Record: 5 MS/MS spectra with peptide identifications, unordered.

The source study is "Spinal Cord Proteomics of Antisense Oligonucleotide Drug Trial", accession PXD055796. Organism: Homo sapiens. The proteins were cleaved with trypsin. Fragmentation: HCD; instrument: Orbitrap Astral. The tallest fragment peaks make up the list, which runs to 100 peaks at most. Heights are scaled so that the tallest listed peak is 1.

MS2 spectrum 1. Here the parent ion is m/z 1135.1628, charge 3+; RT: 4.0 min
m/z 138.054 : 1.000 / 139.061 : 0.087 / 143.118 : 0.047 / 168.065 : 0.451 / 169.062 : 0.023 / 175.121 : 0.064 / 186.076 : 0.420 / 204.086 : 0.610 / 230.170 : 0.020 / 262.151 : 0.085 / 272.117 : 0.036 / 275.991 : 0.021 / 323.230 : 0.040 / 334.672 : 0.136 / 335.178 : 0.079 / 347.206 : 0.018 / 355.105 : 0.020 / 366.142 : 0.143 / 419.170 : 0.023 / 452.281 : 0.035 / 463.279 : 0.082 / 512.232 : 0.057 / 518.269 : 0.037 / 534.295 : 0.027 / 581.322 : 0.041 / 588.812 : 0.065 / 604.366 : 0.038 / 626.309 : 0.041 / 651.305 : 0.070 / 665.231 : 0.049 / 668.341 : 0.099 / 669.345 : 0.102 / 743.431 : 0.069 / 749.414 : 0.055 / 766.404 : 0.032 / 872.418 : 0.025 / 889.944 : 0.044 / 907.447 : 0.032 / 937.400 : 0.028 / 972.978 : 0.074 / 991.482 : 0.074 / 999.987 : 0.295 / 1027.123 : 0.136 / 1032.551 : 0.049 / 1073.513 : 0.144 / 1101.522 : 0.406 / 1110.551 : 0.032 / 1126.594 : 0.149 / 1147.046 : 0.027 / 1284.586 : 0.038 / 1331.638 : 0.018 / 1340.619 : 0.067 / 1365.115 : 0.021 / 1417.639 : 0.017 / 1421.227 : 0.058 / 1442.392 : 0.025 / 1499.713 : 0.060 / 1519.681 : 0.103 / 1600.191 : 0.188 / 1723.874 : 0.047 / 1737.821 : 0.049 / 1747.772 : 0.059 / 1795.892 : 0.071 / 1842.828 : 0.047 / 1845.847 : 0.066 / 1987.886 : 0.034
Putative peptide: [TMTpro]-FENQTGFPPPDSR, glycosylated (about 1607 Da of glycan, composition uncertain), taking the precursor as the M+1 isotope peak
Probability correct: 0.90
Annotation: 138.054 [oxonium HexNAc fragment], 204.086 [oxonium HexNAc], 168.065 [oxonium HexNAc-2H2O], 186.076 [oxonium HexNAc-H2O], 1101.522 [y10], 999.987 [Y1 2+], 366.142 [oxonium HexHexNAc], 334.672 [y6 2+], 668.341 [y6], 262.151 [y2], 1795.892 [Y0], 651.305 [y6-NH3], 175.121 [y1], 581.322 [b2], 452.281 [b1], 907.447 [b5-NH3], 1110.551 [b7-H2O], 872.418 [y8]

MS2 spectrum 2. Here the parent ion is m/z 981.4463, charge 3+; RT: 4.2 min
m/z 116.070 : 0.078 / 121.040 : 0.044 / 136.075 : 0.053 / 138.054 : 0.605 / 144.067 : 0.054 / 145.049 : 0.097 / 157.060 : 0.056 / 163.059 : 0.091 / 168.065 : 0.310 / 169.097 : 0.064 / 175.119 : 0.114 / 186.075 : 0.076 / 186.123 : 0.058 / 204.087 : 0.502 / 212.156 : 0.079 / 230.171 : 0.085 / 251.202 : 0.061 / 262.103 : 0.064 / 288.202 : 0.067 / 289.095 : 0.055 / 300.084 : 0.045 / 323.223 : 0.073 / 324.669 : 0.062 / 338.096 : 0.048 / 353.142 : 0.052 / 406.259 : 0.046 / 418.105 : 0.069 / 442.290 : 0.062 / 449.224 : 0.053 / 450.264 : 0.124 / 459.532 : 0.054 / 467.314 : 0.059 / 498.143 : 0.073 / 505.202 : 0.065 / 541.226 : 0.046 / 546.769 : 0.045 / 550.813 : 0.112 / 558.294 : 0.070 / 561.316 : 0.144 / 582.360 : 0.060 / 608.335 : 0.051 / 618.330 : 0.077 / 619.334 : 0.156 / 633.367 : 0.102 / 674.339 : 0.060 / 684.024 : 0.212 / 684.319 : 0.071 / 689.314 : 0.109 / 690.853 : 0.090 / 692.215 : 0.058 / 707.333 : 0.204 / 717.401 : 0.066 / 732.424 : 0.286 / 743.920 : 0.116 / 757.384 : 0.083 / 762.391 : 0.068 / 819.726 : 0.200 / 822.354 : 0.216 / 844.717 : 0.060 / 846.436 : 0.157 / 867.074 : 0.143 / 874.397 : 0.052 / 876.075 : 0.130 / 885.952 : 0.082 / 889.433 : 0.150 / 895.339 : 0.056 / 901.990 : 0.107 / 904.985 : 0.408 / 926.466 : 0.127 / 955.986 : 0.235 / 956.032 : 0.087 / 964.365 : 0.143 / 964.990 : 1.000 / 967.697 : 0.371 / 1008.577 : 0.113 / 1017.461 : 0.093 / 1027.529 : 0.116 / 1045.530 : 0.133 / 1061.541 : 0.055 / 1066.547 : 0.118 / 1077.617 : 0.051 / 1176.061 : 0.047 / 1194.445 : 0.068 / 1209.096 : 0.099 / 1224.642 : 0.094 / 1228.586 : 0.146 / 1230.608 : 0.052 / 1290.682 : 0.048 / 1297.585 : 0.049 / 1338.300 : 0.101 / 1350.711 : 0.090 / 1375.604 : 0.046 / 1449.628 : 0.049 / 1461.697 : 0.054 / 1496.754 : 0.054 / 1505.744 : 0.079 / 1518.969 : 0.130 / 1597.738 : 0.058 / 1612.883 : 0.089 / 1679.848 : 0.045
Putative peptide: [TMTpro]-QEGILYVDGASN[Glycan:HexNAc2Hex5]R
Probability correct: 0.90
Monoisotopic mass: 2941.3247 Da | Error: -2.6 ppm | Taxon: Homo sapiens | Residues whose order the peaks leave open: Q1-G3, L5-Y6, V7-A10, S11-N12
Annotation: 964.990 [Y1 2+], 138.054 [oxonium HexNAc fragment], 204.087 [oxonium HexNAc], 168.065 [oxonium HexNAc-2H2O], 732.424 [b4], 619.334 [b3], 1228.586 [Y4 2+], 1066.547 [Y2 2+], 175.119 [y1], 1008.577 [b6], 1350.711 [b10], 186.075 [oxonium HexNAc-H2O], 144.067 [oxonium HexNAc fragment], 136.075 [imm(Y)]

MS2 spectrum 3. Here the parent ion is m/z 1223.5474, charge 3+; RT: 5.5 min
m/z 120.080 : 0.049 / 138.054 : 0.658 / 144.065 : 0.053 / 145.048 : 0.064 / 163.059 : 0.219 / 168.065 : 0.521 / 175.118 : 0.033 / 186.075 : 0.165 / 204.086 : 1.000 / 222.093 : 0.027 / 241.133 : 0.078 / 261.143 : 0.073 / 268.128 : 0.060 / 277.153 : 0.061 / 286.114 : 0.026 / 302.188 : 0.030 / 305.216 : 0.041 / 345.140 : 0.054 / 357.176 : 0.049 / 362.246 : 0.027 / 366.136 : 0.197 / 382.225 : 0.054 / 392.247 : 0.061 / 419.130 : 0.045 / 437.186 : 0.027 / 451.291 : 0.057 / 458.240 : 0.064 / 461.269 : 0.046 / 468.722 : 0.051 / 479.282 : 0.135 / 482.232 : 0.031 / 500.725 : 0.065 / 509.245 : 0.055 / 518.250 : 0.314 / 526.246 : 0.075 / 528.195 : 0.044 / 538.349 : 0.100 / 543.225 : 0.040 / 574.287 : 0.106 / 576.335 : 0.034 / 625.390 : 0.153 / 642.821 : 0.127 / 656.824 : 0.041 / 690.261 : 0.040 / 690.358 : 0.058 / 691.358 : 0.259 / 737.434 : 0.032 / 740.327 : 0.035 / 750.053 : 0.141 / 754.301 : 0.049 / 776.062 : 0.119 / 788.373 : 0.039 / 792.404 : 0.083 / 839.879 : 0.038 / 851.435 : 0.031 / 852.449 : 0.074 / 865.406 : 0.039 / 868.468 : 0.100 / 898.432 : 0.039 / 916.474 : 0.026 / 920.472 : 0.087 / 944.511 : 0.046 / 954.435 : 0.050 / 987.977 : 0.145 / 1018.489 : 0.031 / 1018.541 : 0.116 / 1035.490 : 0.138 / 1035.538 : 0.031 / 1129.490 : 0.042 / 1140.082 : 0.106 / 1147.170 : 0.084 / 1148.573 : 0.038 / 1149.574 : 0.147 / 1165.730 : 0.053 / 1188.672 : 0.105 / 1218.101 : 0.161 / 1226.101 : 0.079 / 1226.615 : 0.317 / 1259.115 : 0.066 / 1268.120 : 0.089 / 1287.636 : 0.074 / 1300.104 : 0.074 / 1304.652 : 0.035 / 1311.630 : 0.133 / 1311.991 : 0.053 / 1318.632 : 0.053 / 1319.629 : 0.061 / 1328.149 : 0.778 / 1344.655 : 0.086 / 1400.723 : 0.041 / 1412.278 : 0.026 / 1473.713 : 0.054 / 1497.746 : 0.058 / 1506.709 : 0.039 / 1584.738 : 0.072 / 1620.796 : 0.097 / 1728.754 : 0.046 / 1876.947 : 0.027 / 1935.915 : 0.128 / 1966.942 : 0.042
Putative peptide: [TMTpro]-SSPDTQDLYC[Carbamidomethyl]LN[Glycan:HexNAc2Hex5]ESSK[TMTpro]
Probability correct: 0.90
Monoisotopic mass: 3667.6313 Da | Error: -3.0 ppm | Taxon: Homo sapiens | Residues whose order the peaks leave open: C10-L11, N12-E13, S15-K16
Annotation: 204.086 [oxonium HexNAc], 1328.149 [Y1 2+], 138.054 [oxonium HexNAc fragment], 168.065 [oxonium HexNAc-2H2O], 1226.615 [Y0 2+], 691.358 [b4], 366.136 [oxonium HexHexNAc], 186.075 [oxonium HexNAc-H2O], 625.390 [y3], 1035.490 [b7], 479.282 [b2], 1311.630 [b9], 868.468 [y5], 538.349 [y2], 920.472 [b6], 792.404 [b5], 1287.636 [y8-NH3], 1584.738 [b11], 277.153 [internal LY], 392.247 [b1], 451.291 [a2], 345.140 [internal DTQ], 144.065 [oxonium HexNAc fragment], 357.176 [internal QDL], 461.269 [b2-H2O], 528.195 [oxonium Hex2HexNAc], 1400.723 [y9-NH3], 305.216 [cleaved tag], 1148.573 [b8], 1304.652 [y8], 576.335 [b3], 851.435 [y5-NH3], 437.186 [internal LYC[Carbamidomethyl]]

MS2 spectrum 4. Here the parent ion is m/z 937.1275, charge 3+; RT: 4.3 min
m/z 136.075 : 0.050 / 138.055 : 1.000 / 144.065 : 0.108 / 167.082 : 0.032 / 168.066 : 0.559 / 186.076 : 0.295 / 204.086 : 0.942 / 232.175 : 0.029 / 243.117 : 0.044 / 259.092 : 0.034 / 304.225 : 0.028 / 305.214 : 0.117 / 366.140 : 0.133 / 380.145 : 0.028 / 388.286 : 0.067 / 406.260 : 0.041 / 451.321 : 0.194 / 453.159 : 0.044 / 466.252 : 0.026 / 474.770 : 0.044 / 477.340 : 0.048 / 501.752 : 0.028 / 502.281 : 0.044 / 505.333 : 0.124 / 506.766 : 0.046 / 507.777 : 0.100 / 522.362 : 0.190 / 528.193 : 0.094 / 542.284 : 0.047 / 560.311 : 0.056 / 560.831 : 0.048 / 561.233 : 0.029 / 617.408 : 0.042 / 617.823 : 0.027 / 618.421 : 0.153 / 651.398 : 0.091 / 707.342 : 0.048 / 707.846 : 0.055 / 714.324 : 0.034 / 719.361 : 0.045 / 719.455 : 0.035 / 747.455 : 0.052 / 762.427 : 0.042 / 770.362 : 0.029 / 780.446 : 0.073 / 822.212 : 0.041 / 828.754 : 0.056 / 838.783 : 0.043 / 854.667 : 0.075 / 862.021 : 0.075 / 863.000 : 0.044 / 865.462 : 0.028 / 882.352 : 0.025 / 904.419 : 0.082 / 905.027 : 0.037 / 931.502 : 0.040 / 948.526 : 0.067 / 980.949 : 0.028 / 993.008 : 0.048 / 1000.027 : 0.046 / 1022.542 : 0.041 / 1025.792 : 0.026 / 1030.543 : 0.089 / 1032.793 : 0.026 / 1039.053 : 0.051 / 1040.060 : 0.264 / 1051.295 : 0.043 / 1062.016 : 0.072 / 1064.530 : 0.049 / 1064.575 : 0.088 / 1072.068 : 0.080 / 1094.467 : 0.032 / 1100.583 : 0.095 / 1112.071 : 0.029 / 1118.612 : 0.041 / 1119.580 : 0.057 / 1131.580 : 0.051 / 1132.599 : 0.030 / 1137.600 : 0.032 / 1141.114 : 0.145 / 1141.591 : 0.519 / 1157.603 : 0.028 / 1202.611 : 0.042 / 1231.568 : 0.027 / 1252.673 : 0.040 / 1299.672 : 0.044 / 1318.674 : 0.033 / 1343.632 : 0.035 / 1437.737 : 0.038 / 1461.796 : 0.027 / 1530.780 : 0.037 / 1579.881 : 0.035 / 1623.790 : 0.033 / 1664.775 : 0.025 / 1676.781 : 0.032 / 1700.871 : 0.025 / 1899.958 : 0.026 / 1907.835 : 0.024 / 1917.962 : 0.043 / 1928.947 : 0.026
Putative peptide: [TMTpro]-TVLEN[Glycan:HexNAc2Hex2]STSYEEAK[TMTpro]
Probability correct: 0.90
Monoisotopic mass: 2808.3673 Da | Error: -2.3 ppm | Taxon: Homo sapiens | Residues whose order the peaks leave open: N5-S6, S8-Y9
Annotation: 138.055 [oxonium HexNAc fragment], 204.086 [oxonium HexNAc], 168.066 [oxonium HexNAc-2H2O], 1141.591 [Y1 2+], 186.076 [oxonium HexNAc-H2O], 1040.060 [Y0 2+], 451.321 [y1], 522.362 [y2], 618.421 [b3], 366.140 [oxonium HexHexNAc], 505.333 [b2], 305.214 [cleaved tag], 144.065 [oxonium HexNAc fragment], 528.193 [oxonium Hex2HexNAc], 651.398 [y3], 1030.543 [y6], 780.446 [y4], 948.526 [b6], 1119.580 [b8-NH3], 747.455 [b4], 1131.580 [y7], 136.075 [imm(Y)], 477.340 [a2], 506.766 [y6-H2O 2+], 1299.672 [b9], 762.427 [y4-H2O], 406.260 [b1], 1118.612 [b8-H2O], 931.502 [b6-NH3], 259.092 [internal EE], 380.145 [internal SYE]

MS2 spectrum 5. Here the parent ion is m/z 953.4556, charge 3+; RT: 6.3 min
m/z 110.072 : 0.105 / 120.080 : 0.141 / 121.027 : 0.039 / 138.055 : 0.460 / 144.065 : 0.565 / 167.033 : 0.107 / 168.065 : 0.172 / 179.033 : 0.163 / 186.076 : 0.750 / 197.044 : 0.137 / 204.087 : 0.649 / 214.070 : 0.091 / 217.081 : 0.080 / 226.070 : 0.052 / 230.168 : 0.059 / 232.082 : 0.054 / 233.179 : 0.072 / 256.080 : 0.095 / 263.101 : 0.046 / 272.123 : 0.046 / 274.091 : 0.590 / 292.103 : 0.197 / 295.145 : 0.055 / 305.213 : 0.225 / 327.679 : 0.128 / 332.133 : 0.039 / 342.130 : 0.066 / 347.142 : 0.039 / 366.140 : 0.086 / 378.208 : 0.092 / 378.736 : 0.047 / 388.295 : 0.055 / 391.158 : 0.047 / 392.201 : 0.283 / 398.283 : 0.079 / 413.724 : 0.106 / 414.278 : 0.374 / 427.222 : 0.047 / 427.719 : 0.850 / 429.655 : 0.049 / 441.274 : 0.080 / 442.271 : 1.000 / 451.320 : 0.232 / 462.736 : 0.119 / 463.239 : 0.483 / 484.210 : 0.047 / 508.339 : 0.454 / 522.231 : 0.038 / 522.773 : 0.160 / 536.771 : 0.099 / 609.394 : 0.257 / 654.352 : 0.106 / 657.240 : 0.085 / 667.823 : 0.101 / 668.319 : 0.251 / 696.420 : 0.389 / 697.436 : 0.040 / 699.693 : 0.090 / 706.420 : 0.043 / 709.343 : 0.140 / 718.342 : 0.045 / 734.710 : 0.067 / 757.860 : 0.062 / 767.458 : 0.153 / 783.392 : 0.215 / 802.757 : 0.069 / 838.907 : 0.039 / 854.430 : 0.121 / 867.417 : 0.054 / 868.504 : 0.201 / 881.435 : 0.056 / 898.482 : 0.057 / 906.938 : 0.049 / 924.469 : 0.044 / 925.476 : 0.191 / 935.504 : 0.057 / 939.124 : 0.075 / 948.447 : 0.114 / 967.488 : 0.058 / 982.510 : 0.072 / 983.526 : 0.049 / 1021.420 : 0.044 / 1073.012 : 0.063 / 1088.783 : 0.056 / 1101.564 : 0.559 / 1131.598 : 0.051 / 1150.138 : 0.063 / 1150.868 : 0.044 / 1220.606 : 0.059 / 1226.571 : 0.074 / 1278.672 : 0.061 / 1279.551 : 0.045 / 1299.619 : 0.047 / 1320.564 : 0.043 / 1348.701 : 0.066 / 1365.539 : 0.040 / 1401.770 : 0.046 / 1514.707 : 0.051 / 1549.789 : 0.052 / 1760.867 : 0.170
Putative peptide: [TMTpro]-HPDEAAFFDTASTGK[TMTpro] and O-linked sugar of composition HexNAc1Hex1NeuAc1 (+656.228 Da), position not fixed by the fragments
Probability correct: 0.90
Annotation: 442.271 [b1], 427.719 [b5 2+], 186.076 [oxonium HexNAc-H2O], 204.087 [oxonium HexNAc], 274.091 [oxonium NeuAc-H2O], 144.065 [oxonium HexNAc fragment], 1101.564 [Y0 2+], 463.239 [b6 2+], 138.055 [oxonium HexNAc fragment], 508.339 [y2], 696.420 [y4], 414.278 [a1], 392.201 [b4 2+], 609.394 [y3], 451.320 [y1], 305.213 [cleaved tag], 783.392 [b4], 868.504 [y6], 292.103 [oxonium NeuAc], 925.476 [b6], 168.065 [oxonium HexNAc-2H2O], 1760.867 [y14], 767.458 [y5], 120.080 [imm(F)], 709.343 [b10-H2O 2+], 327.679 [b3 2+], 854.430 [b5], 654.352 [b3], 110.072 [imm(H)], 667.823 [b9 2+], 536.771 [b7 2+], 366.140 [oxonium HexHexNAc], 657.240 [oxonium HexHexNAcNeuAc], 217.081 [internal DT], 734.710 [Y0 3+], 342.130 [internal PDE], 1348.701 [y10], 295.145 [internal FF], 867.417 [b14-H2O 2+], 983.526 [y7], 272.123 [internal EAA], 263.101 [internal FD], 718.342 [b10 2+], 838.907 [b13-H2O 2+]